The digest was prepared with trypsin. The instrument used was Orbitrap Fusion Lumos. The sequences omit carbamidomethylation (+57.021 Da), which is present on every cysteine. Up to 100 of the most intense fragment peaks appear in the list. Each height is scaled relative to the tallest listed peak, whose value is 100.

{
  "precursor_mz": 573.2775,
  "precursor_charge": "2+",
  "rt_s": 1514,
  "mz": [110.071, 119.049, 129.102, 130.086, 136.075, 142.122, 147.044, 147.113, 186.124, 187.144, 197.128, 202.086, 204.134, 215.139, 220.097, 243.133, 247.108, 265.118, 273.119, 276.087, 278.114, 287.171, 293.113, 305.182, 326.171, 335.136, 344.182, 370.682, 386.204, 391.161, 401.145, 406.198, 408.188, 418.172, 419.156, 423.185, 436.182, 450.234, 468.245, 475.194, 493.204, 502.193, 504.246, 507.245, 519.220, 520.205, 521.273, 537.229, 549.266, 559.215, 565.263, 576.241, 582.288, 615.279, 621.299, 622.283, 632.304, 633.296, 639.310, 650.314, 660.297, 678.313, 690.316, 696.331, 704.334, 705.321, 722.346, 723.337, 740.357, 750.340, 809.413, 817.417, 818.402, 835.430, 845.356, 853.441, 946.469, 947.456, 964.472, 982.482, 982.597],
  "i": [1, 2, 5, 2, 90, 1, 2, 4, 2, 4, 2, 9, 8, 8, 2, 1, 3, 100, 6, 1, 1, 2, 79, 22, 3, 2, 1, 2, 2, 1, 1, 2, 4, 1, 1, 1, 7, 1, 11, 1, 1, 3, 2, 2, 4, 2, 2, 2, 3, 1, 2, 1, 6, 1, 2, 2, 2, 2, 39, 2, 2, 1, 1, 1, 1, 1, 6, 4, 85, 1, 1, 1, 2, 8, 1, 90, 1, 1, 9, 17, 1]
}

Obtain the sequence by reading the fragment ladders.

Precursor at m/z 573.2775 and 2+, hence neutral mass 1144.540 Da.

y series, read from the C-terminus, starting from water plus a proton (19.018):
y1 147.113: +128.095 = K
y2 204.134: +57.021 = G
y3 305.182: +101.048 = T
y4 468.245: +163.063 = Y
y5 582.288: +114.043 = N
y6 639.310: +57.022 = G
y7 740.357: +101.047 = T
y8 853.441: +113.084 = L/I
y9 982.482: +129.041 = E
Remainder from the last y ion to MH+: 163.07 = Y

b ions, from the N-terminus, starting at a proton (1.007):
b2 293.113: +292.106 = a gap consistent with E + Y
b3 406.198: +113.085 = L/I
b4 507.245: +101.047 = T
b6 678.313: +171.068 = a gap consistent with G + N

We match the spectrum to YEITGNYTGK, calculated mass 1144.540 Da. The masses do not tell L from I, so that choice is not read from the ladders.

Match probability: 99%
Interpreted peaks: {"147.11": "y1", "204.13": "y2", "305.18": "y3", "468.25": "y4", "582.29": "y5", "639.31": "y6", "740.36": "y7", "370.68": "y7++", "853.44": "y8", "982.48": "y9", "293.11": "b2", "406.20": "b3", "507.25": "b4", "678.31": "b6", "129.10": "y1-H2O", "130.09": "y1-NH3", "186.12": "y2-H2O", "287.17": "y3-H2O", "450.23": "y4-H2O", "565.26": "y5-NH3", "621.30": "y6-H2O", "622.28": "y6-NH3", "722.35": "y7-H2O", "723.34": "y7-NH3", "835.43": "y8-H2O", "964.47": "y9-H2O", "660.30": "b6-H2O", "265.12": "a2", "650.31": "a6", "187.14": "int IT-CO", "197.13": "int IT-H2O", "215.14": "int IT", "243.13": "int EI", "273.12": "int TGN", "278.11": "int NY", "326.17": "int EIT-H2O", "335.14": "int GNY", "344.18": "int EIT", "386.20": "int ITGN", "436.18": "int TGNY", "136.08": "Imm-Y"}